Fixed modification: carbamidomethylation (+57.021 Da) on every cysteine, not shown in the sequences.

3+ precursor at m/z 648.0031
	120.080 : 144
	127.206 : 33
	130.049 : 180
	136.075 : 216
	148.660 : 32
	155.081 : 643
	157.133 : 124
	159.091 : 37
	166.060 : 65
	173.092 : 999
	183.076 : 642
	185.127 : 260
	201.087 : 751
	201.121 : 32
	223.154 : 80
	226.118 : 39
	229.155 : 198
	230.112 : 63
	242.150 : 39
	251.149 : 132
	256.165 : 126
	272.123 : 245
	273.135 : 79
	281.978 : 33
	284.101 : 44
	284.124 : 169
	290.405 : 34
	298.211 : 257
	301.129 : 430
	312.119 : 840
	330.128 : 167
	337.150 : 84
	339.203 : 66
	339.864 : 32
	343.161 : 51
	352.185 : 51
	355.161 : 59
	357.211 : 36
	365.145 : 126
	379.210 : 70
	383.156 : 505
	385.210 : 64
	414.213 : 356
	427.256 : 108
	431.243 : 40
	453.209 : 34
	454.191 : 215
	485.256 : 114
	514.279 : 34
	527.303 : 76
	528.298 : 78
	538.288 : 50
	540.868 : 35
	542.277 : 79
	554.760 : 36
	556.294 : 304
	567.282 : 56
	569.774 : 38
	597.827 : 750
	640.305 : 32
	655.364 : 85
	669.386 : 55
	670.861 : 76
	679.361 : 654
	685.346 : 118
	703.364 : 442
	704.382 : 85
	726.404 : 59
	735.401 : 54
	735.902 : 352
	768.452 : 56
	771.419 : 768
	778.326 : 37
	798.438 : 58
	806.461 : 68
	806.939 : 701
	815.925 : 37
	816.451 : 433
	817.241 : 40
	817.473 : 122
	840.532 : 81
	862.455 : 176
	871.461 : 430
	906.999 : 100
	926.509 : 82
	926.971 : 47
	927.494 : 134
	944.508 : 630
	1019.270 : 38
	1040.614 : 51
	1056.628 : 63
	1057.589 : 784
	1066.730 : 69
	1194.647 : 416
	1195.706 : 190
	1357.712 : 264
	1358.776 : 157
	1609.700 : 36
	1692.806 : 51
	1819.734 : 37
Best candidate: EAEAAIYHLQLFEELR[+10.0083]
Confidence in the match: very strong, 99%
Mods: a heavy SILAC label on R16; Molecular formula: C82[13C]6H134N18[15N]4O27; Mass error: +0.2 ppm; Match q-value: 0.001; Organism: Homo sapiens; Observed mass: 1940.987 Da
What each peak is: immonium F = 120.08, immonium Y = 136.08, a_2 = 173.09, b_2-H2O = 183.08, y_1 = 185.13, b_2 = 201.09, int HL-CO = 223.15, int LQ = 242.15, int HL = 251.15, int AAI = 256.17, int AEA = 272.12, int YH-CO = 273.14, y_2 = 298.21, int YH = 301.13, b_3-H2O = 312.12, b_3 = 330.13, int AEAA = 343.16, y_5(2+) = 352.19, int HLQ = 379.21, b_4-H2O = 383.16, int EAAI = 385.21, int IYH = 414.21, y_3 = 427.26, b_5-H2O = 454.19, int AIYH = 485.26, int IYHL = 527.30, y_4-H2O = 538.29, int YHLQ = 542.28, y_4 = 556.29, b_6-H2O = 567.28, y_9(2+) = 597.83, y_10(2+) = 679.36, y_5 = 703.36, y_11(2+) = 735.90, y_12(2+) = 771.42, y_6-H2O = 798.44, y_13(2+) = 806.94, y_6 = 816.45, y_14-H2O(2+) = 862.46, y_14(2+) = 871.46, y_7 = 944.51, y_8 = 1057.59, y_9 = 1194.65, y_10 = 1357.71

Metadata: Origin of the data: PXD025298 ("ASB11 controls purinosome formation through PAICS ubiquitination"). This sample is of Homo sapiens origin. The study asks how the E3 ligase adaptor ASB11 controls purinosome formation through ubiquitination of the purine synthesis enzyme PAICS. Cells overexpressing ASB11 (heavy SILAC) or an empty vector (light SILAC) were treated with MG132 and mixed, and ubiquitinated peptides were enriched to map ASB11 substrates. Conditions of this sample: material: kidney cells; treatment: proteasome inhibitor MG132; dose: 1 mM; time: 16 hours; medium: SILAC DMEM with 10% dialyzed fetal bovine serum; extract: K-ε-GG ubiquitin remnant peptide enrichment; method: SILAC (heavy Arg10/Lys6 vs light), Orbitrap Elite; silac mix: ASB11 overexpression (heavy) vs empty vector (light). Protease: trypsin. The technique used to fragment the peptides was HCD.